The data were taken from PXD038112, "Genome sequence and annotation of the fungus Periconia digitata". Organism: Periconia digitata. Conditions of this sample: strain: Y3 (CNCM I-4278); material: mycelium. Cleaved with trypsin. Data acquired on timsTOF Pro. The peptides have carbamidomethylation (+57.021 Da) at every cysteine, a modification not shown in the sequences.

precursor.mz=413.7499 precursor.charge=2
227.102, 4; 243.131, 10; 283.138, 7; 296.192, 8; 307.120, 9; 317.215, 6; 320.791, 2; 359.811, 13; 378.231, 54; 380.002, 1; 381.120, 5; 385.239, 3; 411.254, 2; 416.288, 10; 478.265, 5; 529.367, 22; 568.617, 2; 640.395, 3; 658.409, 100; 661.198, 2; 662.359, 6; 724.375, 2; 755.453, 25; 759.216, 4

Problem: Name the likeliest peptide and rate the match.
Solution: APEIVIGK
Estimated probability: 0.99

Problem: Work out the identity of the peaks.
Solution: 227.102 = int PE; 243.131 = int EI; 317.215 = y3; 378.231 = y7++; 416.288 = y4; 529.367 = y5; 640.395 = y6-H2O; 658.409 = y6; 755.453 = y7

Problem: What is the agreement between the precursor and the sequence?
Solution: The mass error is -13.0 ppm, as the calculated m/z is 413.7553.

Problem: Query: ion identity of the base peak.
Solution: It is y6 at m/z 658.409: the last 6 residues (EIVIGK), charge 1+.